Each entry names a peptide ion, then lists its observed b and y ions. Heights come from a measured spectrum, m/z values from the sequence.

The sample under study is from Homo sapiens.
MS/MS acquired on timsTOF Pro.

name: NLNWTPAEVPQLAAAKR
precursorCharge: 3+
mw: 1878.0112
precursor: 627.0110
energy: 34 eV
mass/charge	RA	label
228.134	40.9	b2
303.214	59.9	y2
427.764	67.4	y8^2
445.288	52.3	y4
477.298	100.0	y9^2
516.325	63.6	y5
541.819	65.9	y10^2
625.864	78.0	y12^2
629.409	7.6	y6
757.468	56.1	y7
854.521	55.3	y8
926.437	43.2	b8
953.589	42.4	y9
1153.669	32.6	y11
1250.722	43.9	y12

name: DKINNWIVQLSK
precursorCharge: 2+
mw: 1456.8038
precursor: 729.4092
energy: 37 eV
mass/charge	RA	label
347.229	89.4	y3
471.256	77.6	b4
475.287	95.8	y4
574.356	24.5	y5
687.440	43.6	y6
873.519	70.2	y7
884.462	37.2	b7
983.531	43.6	b8
1101.605	100.0	y9
1111.589	74.5	b9

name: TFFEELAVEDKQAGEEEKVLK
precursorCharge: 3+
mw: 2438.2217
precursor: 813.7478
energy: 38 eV
mass/charge	RA	label
249.123	63.1	b2
396.192	14.8	b3
487.360	38.9	y4
525.234	59.7	b4
629.854	71.8	y11^2
654.277	36.9	b5
719.348	74.5	b12^2
751.888	81.9	y13^2
767.361	85.9	b6
783.378	36.2	b14^2
801.423	6.7	y14^2
836.941	59.1	y15^2
838.398	6.7	b7
893.483	40.9	y16^2
931.509	40.9	y8
958.005	86.6	y17^2
1002.547	32.2	y9
1022.526	52.3	y18^2
1096.060	100.0	y19^2
1130.605	41.6	y10

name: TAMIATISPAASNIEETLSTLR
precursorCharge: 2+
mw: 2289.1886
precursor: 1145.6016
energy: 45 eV
mass/charge	RA	label
304.133	9.6	b3
417.217	59.6	b4
476.283	100.0	y4
488.254	78.9	b5
589.301	58.6	b6
589.367	60.6	y5
702.385	98.1	b7
789.417	67.3	b8
819.457	55.8	y7
948.500	82.7	y8
1061.584	59.6	y9
1501.786	36.5	y14
1588.818	49.0	y15

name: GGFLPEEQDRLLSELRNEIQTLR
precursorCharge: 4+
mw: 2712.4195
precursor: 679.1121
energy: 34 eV
mass/charge	RA	label
262.119	48.9	b3
375.203	60.7	b4
571.836	100.0	y9^2
601.298	34.1	b6
630.393	43.7	y5
736.415	83.7	y12^2
871.008	67.4	y14^2
873.479	8.1	y7

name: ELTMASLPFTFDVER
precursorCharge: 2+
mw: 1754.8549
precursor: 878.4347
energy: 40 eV
mass/charge	RA	label
344.182	24.2	b3
403.230	31.6	y3
518.257	18.4	y4
546.259	24.6	b5
633.291	36.1	b6
665.325	49.2	y5
746.375	20.9	b7
766.373	25.4	y6
913.441	22.1	y7
1010.494	100.0	y8
1123.578	12.7	y9
1210.610	59.8	y10
1281.647	28.3	y11
1412.688	28.3	y12

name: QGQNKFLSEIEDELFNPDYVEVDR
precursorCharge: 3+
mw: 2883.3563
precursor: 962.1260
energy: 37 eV
mass/charge	RA	label
496.738	44.7	y8^2
516.759	66.7	b9^2
518.257	32.2	y4
627.293	52.4	y10^2
695.336	51.2	b12^2
759.857	37.5	b13^2
780.389	29.8	y6
816.399	100.0	b14^2
816.436	66.1	b7
895.416	42.3	y7
946.955	48.8	b16^2
992.468	25.0	y8
995.481	28.0	b17^2
1106.511	42.3	y9
1145.595	19.0	b10
1253.580	28.6	y10

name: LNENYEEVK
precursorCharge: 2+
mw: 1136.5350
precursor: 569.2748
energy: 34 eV
mass/charge	RA	label
246.181	100.0	y2
375.224	58.9	y3
504.266	55.1	y4
667.330	96.2	y5
781.373	46.7	y6
910.415	67.3	y7
991.437	17.8	b8
1024.458	58.0	y8

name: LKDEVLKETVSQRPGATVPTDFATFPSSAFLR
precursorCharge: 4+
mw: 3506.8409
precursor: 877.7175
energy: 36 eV
mass/charge	RA	label
340.690	3.4	y6^2
389.216	50.2	y7^2
435.271	43.8	y3
462.751	33.2	y8^2
506.309	3.4	y4
578.335	30.9	b10^2
585.324	14.7	b5
593.341	21.1	y5
680.373	38.1	y6
685.880	32.8	b12^2
777.425	100.0	y7
778.891	30.6	y14^2
826.503	17.0	b7
828.425	61.9	y15^2
840.968	24.9	b15^2
914.467	23.0	y17^2
924.494	46.8	y8
942.978	3.4	y18^2
955.546	44.9	b8
976.544	34.7	b18^2
1025.071	25.7	b19^2
1025.542	14.7	y9
1075.594	27.5	b20^2
1096.579	18.1	y10
1133.108	37.7	b21^2
1133.584	32.1	y21^2
1155.662	23.4	b10
1206.642	27.9	b22^2
1242.161	27.9	b23^2
1242.694	19.3	b11
1243.647	21.1	y11
1292.684	24.9	b24^2
1366.219	23.0	b25^2

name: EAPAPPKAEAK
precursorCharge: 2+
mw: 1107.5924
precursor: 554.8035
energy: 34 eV
mass/charge	RA	label
418.230	29.7	y4
546.325	31.1	y5
643.377	35.2	y6
740.430	100.0	y7
762.414	31.9	b8
811.467	35.9	y8
891.457	11.7	b9
908.520	26.0	y9

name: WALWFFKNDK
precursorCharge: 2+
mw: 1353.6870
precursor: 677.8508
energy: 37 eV
mass/charge	RA	label
258.124	100.0	b2
371.208	15.9	b3
376.183	55.6	y3
504.278	96.8	y4
557.287	10.3	b4
651.346	81.0	y5
704.355	53.2	b5
798.414	86.5	y6
984.494	66.7	y7
1097.578	31.0	y8
1168.615	9.5	y9

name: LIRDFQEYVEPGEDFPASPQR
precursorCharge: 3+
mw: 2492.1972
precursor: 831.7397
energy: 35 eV
mass/charge	RA	label
401.714	75.4	y7^2
487.262	46.7	y4
533.272	71.3	b8^2
558.299	55.8	y5
582.806	62.3	b9^2
600.786	100.0	y11^2
647.327	80.3	b10^2
655.352	54.1	y6
665.307	83.6	y12^2
714.841	78.7	y13^2
802.421	59.0	y7
917.448	41.0	y8
919.933	72.9	b15^2
1065.536	17.2	b8
1164.605	30.3	b9
1200.564	32.0	y11
1293.647	52.4	b10
1329.607	59.0	y12

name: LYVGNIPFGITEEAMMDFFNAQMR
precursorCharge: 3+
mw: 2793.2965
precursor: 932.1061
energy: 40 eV
mass/charge	RA	label
277.155	76.7	b2
306.159	50.7	y2
547.287	50.7	b5
619.298	26.0	y5
660.372	59.6	b6
766.366	64.4	y6
913.435	21.2	y7
961.514	44.5	b9
1028.462	36.3	y8
1067.973	100.0	y18^2
1159.502	19.2	y9
1210.048	58.2	y21^2
1290.543	48.6	y10